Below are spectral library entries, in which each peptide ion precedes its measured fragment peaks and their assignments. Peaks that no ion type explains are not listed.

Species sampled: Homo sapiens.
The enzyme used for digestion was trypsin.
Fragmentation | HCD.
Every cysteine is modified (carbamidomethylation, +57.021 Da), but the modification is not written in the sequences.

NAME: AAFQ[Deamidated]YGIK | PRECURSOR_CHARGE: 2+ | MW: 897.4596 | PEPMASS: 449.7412
Peak	Mass	Abundance	Annotation
1	115.088	56	a2+
2	120.082	84	Imm-F
3	129.103	11	y1-H2O+
4	130.088	9	y1-NH3+
5	136.077	4	Imm-Y
6	143.083	36	b2+
7	147.114	22	y1+
8	191.119	16	internal-AF-CO
9	219.114	4	internal-AF
10	221.093	3	internal-YG
11	249.125	20	internal-FQ[Deamidated]-CO
12	260.199	9	y2+
13	277.120	21	internal-FQ[Deamidated]
14	293.117	2	internal-Q[Deamidated]Y
15	317.221	22	y3+
16	334.179	4	internal-YGI
17	348.159	2	internal-AFQ[Deamidated]
18	350.136	8	internal-Q[Deamidated]YG
19	378.703	11	y6++
20	440.188	3	internal-FQ[Deamidated]Y
21	480.285	69	y4+
22	497.205	9	internal-FQ[Deamidated]YG
23	609.329	47	y5+
24	756.397	100	y6+
25	827.440	23	y7+
//
Estimated confidence: very strong

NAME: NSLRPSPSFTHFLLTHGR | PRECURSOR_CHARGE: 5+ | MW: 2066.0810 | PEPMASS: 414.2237
Peak	Mass	Abundance	Annotation
1	110.071	96	Imm-H
2	120.081	100	Imm-F
3	157.097	27	internal-PS-CO
4	174.086	16	a2+
5	185.091	14	internal-PS
6	185.103	26	y3++
7	232.140	48	y2+
8	239.113	20	internal-TH
9	285.134	18	internal-HF
10	292.169	14	y5++
11	327.518	15	y8+++
12	348.712	18	y6++
13	361.203	16	y9+++
14	369.199	63	y3+
15	410.226	15	y10+++
16	422.244	28	y7++
17	439.239	35	y11+++
18	470.247	63	y4+
19	471.585	34	y12+++
20	490.774	71	y8++
21	541.299	70	y9++
22	583.333	55	y5+
23	614.838	25	y10++
24	658.347	68	y11++
25	696.418	47	y6+
26	706.883	22	y12++
27	843.481	44	y7+
//
Estimated confidence: very strong

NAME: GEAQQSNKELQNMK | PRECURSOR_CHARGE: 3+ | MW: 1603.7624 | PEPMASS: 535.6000
Peak	Mass	Abundance	Annotation
1	129.102	19	y1-H2O+
2	130.086	6	y1-NH3+
3	147.113	12	y1+
4	159.076	83	a2+
5	187.071	100	b2+
6	200.103	27	internal-AQ
7	240.098	8	b3-H2O+
8	257.124	5	internal-QQ
9	258.108	18	b3+
10	278.153	10	y2+
11	328.163	5	internal-AQQ
12	368.157	3	b4-H2O+
13	375.167	3	y3-NH3+
14	392.195	17	y3+
15	445.743	3	y7++
16	502.242	7	y4-H2O+
17	503.223	10	y4-NH3+
18	520.255	21	y4+
19	546.280	18	y9++
20	601.303	12	y10-H2O++
21	601.798	22	y10-NH3++
22	610.308	17	y10++
23	633.339	31	y5+
24	665.331	10	y11-H2O++
25	665.827	24	y11-NH3++
26	674.340	11	y11++
27	700.850	2	y12-H2O++
28	701.346	13	y12-NH3++
29	709.857	82	y12++
30	710.357	85	y12++ M+1
31	744.373	4	y6-H2O+
32	762.382	18	y6+
33	890.480	3	y7+
34	1091.550	7	y9+
35	1219.616	2	y10+
//
Estimated confidence: strong

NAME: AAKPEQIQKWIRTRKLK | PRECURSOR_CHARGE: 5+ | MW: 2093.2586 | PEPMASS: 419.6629
Peak	Mass	Abundance	Annotation
1	115.088	10	a2+
2	129.104	97	y1-H2O+
3	130.088	2	y1-NH3+
4	143.083	6	b2+
5	147.114	5	y1+
6	355.164	7	internal-PEQ
7	452.961	4	y10+++
8	483.264	4	internal-KPEQ
9	490.657	6	y11+++
10	490.991	7	y11+++ M+1
11	497.276	5	b5+
12	542.353	4	y8-NH3++
13	550.862	18	y8++
14	606.391	5	y9-NH3++
15	608.710	100	y14+++
16	614.907	20	y9++
17	625.333	9	b6+
18	670.426	4	y10-NH3++
19	670.926	4	y10-NH3++ M+1
20	678.939	16	y10++
21	716.417	9	b12-H2O++
22	735.475	11	y11++
23	791.001	8	y12-NH3++
24	799.513	22	y12++
25	855.522	6	y13-NH3++
26	864.032	12	y13++
//
Estimated confidence: very strong

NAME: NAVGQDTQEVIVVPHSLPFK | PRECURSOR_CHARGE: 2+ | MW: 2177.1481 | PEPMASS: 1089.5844
Peak	Mass	Abundance	Annotation
1	147.112	2	y1+
2	158.091	4	a2+
3	186.086	12	b2+
4	217.135	2	internal-PF-CO
5	235.121	3	internal-PH
6	245.130	2	internal-PF
7	257.162	3	a3+
8	258.110	2	internal-QE
9	267.147	2	b3-H2O+
10	268.131	3	b3-NH3+
11	285.158	23	b3+
12	294.185	2	y2+
13	301.115	2	internal-GQD
14	342.178	3	b4+
15	345.142	2	internal-QDT
16	373.226	2	y3-H2O+
17	391.237	26	y3+
18	400.185	6	internal-VGQD
19	402.163	3	internal-GQDT
20	435.239	6	internal-PHSL
21	453.212	2	b5-NH3+
22	470.238	4	b5+
23	474.186	2	internal-DTQE
24	504.322	6	y4+
25	585.273	4	b6+
26	591.355	8	y5+
27	668.306	2	b7-H2O+
28	669.294	3	b7-NH3+
29	686.323	5	b7+
30	728.421	5	y6+
31	785.413	2	b15-H2O++
32	807.458	5	y7-H2O+
33	814.376	3	b8+
34	825.468	100	y7+
35	924.537	32	y8+
36	943.416	8	b9+
37	947.514	4	y17++
38	997.046	3	y18++
39	1014.498	2	a10+
40	1023.609	25	y9+
41	1042.487	10	b10+
42	1081.075	5	parent-NH3++
43	1118.678	2	y10-H2O+
44	1136.691	30	y10+
45	1155.573	7	b11+
46	1235.761	16	y11+
47	1237.624	2	b12-NH3+
48	1254.642	7	b12+
49	1346.804	2	y12-H2O+
50	1353.713	5	b13+
51	1364.804	13	y12+
52	1475.836	3	y13-NH3+
53	1492.865	5	y13+
54	1593.916	7	y14+
55	1708.943	5	y15+
56	1787.948	4	b17+
57	1894.023	5	y17+
//
Estimated confidence: very strong